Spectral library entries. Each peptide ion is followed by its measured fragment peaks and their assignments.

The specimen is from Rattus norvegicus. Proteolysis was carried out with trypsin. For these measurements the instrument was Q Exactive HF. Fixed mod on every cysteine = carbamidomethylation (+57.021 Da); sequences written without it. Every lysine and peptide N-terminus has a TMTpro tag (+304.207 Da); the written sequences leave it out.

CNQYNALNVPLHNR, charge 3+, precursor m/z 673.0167
110.071 (122) imm. H | 115.087 (39) | 136.076 (407) imm. Y | 158.092 (34) y1-NH3 | 175.119 (68) y1 | 226.082 (35) | 226.119 (65) | 228.134 (41) LN internal | 230.170 (38) | 278.114 (80) YN internal
289.162 (50) y2 | 305.214 (76) whole tag | 409.194 (64) y3-NH3 | 426.221 (99) y3 | 451.320 (186) | 461.255 (50) | 465.245 (195) b1 | 539.305 (73) y4 | 564.404 (99) | 579.288 (311) b2
596.314 (164) | 619.331 (131) y5-NH3 | 636.358 (999) y5 | 679.352 (82) a3 | 690.320 (62) b3-NH3 | 692.463 (98) | 707.347 (793) b3 | 735.426 (166) y6 | 807.490 (120) | 808.362 (101)
825.387 (88) | 832.443 (68) y7-NH3 | 842.414 (67) a4 | 849.469 (495) y7 | 849.993 (85) | 853.383 (40) b4-NH3 | 860.438 (53) | 870.410 (240) b4 | 878.527 (77) | 962.553 (220) y8
967.426 (60) b5-NH3 | 984.452 (196) b5 | 1033.590 (143) y9 | 1038.464 (87) b6-NH3 | 1055.490 (575) b6 | 1130.608 (39) y10-NH3 | 1147.634 (152) y10 | 1151.703 (113) | 1184.642 (53) | 1187.652 (92)
1248.755 (77) | 1313.734 (36) | 1316.739 (67) | 1345.807 (36) | 1445.872 (232) | 1473.867 (548) | 1537.839 (36) | 1540.849 (41) | 1570.922 (63) | 1587.946 (105)
1653.950 (44) | 1670.984 (180) | 1698.978 (185) | 1812.064 (48)
Confidence: 99%

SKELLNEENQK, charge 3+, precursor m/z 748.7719
230.170 (118) | 232.177 (54) | 233.180 (68) | 305.214 (106) whole tag | 323.225 (28) | 388.288 (66) | 392.246 (36) b1 | 451.320 (202) y1 | 562.351 (39) y2-NH3 | 579.378 (98) y2
693.421 (174) y3 | 793.455 (36) | 795.464 (55) | 822.463 (130) y4 | 824.548 (32) b2 | 878.545 (41) | 906.544 (34) | 908.547 (61) | 925.595 (43) a3 | 951.506 (82) y5
953.590 (201) b3 | 1018.626 (35) | 1022.637 (85) | 1038.679 (90) a4 | 1048.514 (28) y6-NH3 | 1065.550 (136) y6 | 1066.674 (257) b4 | 1133.670 (96) | 1151.763 (51) a5 | 1178.633 (66) y7
1179.759 (210) b5 | 1262.716 (42) | 1265.719 (32) | 1291.716 (37) y8 | 1293.802 (228) b6 | 1391.753 (39) | 1394.752 (27) | 1394.849 (49) a7 | 1422.846 (182) b7 | 1505.797 (50)
1523.894 (35) a8 | 1551.887 (163) b8 | 1633.850 (44) | 1665.931 (118) b9 | 1682.954 (39) | 1793.984 (80) b10 | 1851.994 (25) | 1858.011 (29) | 1906.007 (57) | 1911.021 (65)
1924.029 (158) | 1928.045 (167) | 1940.094 (67) | 1996.113 (44) | 2012.128 (37) | 2014.135 (84) | 2049.122 (50) | 2053.137 (44) | 2067.145 (491) | 2084.166 (642)
2086.172 (999) | 2113.165 (60) | 2227.278 (283) | 2244.302 (877) prec
Confidence: 99%

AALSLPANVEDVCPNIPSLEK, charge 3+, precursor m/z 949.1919
136.076 (19) | 167.081 (19) PS-H2O internal | 169.097 (25) PA internal | 184.108 (20) PN-CO internal | 185.092 (16) PS internal | 186.124 (17) NV-CO internal | 212.103 (176) PN internal | 214.119 (14) NV internal | 230.170 (17) | 255.145 (22)
257.106 (14) | 258.091 (23) CP internal | 280.166 (21) | 283.140 (129) PAN internal | 297.192 (24) | 305.214 (22) whole tag | 325.187 (80) PNI internal | 344.145 (22) VED internal | 348.257 (36) a1 | 354.214 (21)
372.134 (86) CPN internal | 376.252 (39) b1 | 382.209 (41) PANV internal | 388.289 (16) | 447.289 (54) b2 | 451.320 (133) y1 | 457.223 (32) | 458.188 (18) NVED internal | 485.218 (46) CPNI internal | 494.225 (15)
511.252 (31) PANVE internal | 548.374 (25) | 560.373 (108) b3 | 580.363 (114) y2 | 609.251 (37) | 626.279 (161) PANVED internal | 629.395 (85) b4-H2O | 647.405 (233) b4 | 693.447 (73) y3 | 725.347 (19)
732.495 (54) a5 | 742.479 (272) b5-H2O | 759.488 (20) | 760.489 (673) b5 | 780.479 (80) y4 | 857.542 (30) b6 | 859.521 (38) y5-H2O | 876.530 (27) | 877.531 (999) y5 | 928.579 (105) b7
990.616 (53) y6 | 1014.628 (15) a8 | 1042.622 (114) b8 | 1104.660 (20) y7 | 1124.663 (21) b9-NH3 | 1141.690 (214) b9 | 1184.689 (16) y8-NH3 | 1201.712 (224) y8 | 1270.734 (38) b10 | 1361.743 (55) y9
1368.737 (26) b11-NH3 | 1385.761 (88) b11 | 1484.831 (57) b12 | 1644.859 (31) b13
Confidence: 99%

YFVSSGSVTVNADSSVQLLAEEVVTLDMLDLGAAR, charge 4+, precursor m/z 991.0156
120.081 (159) imm. F | 138.055 (235) | 168.066 (98) | 173.128 (96) VT-CO internal | 175.119 (199) y1 | 201.123 (130) VT internal | 204.087 (205) | 246.156 (100) y2 | 274.092 (95) | 301.114 (116) NAD internal
304.187 (121) | 315.166 (94) TVN internal | 317.193 (110) y3 | 348.257 (306) | 374.215 (203) y4 | 451.320 (293) | 468.278 (158) b1 | 487.299 (425) y5 | 495.283 (160) | 543.809 (125)
602.326 (402) y6 | 615.347 (321) b2 | 714.414 (999) b3 | 762.432 (204) | 783.433 (131) b4-H2O | 795.409 (99) | 801.446 (519) b4 | 820.458 (148) | 846.451 (523) y8 | 870.468 (185) b5-H2O
888.479 (196) b5 | 892.498 (234) | 927.489 (334) b6-H2O | 932.539 (101) | 933.542 (276) | 945.501 (261) b6 | 961.478 (946) y9 | 1004.538 (106) a7 | 1014.520 (757) b7-H2O | 1032.532 (685) b7
1074.562 (589) y10 | 1103.650 (796) | 1113.590 (373) b8-H2O | 1131.602 (384) b8 | 1175.610 (903) y11 | 1196.630 (213) | 1214.638 (722) b9-H2O | 1216.730 (843) | 1232.649 (571) b9 | 1274.678 (692) y12
1287.769 (760) | 1313.708 (379) b10-H2O | 1331.716 (153) b10 | 1358.804 (392) | 1373.749 (289) y13 | 1429.844 (155) | 1502.790 (210) y14 | 1516.798 (400) b12 | 1631.829 (247) b13 | 1702.869 (300) y16
1815.954 (95) y17 | 1963.131 (907) | 2014.999 (94) b17-H2O | 2970.529 (103)
Confidence: 99%